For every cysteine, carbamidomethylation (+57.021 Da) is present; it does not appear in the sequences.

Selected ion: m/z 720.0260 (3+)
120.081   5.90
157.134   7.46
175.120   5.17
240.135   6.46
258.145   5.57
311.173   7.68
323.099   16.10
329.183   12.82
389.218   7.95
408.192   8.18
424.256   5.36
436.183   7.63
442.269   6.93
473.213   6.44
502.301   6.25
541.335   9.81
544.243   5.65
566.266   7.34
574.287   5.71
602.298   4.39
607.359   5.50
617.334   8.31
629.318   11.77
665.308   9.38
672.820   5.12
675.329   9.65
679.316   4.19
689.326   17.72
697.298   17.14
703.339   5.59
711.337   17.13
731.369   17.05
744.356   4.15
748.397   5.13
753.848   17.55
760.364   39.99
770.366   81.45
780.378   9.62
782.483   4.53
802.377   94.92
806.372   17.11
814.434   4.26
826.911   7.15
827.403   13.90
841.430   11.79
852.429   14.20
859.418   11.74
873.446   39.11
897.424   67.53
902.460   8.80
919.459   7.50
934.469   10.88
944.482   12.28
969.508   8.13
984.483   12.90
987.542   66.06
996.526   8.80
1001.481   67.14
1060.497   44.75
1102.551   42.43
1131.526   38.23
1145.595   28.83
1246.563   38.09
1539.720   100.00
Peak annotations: 175.12 y1; 602.30 y4; 689.33 y5; 760.36 y6; 897.42 y7; 1060.50 y8; 1131.53 y9; 566.27 y9^2; 1246.56 y10; 697.30 y11^2; 753.85 y12^2; 802.38 y13^2; 329.18 b4; 442.27 b5; 1539.72 y13-CH4SO; 770.37 y13-CH4SO^2; 311.17 b4-H2O; 424.26 b5-H2O; 157.13 a2; 240.14 int. IGS-H2O; 258.15 int. IGS; 544.24 int. PLM[Oxidation]DA
Ranked matches:
1. AIGSIIPLM[Oxidation]DAYHASYYTR 99%
Modifications: oxidation on M9
Formula: C98H148N24O29S
Precursor mass error: -0.1 ppm
Backbone bonds with an ion: 13 of 18
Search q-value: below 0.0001
Protein match: Putative U2 small nuclear ribonucleoprotein family protein (BN1205_044490, B9QFB9)
Protein's organism: Toxoplasma gondii
Another precursor seems to contribute: VISQLLQFQTGAAANDLNQK [z=3] - 389.22 y3; 502.30 y4; 541.34 b5; 731.37 y6; 782.48 b7; 873.45 y8; 944.48 y9; 1102.55 y11

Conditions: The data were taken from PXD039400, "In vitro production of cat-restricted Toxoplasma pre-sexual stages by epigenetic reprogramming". The study covers Homo sapiens and Toxoplasma gondii RH. Digestion protease: trypsin. MS instrument: Q Exactive HF.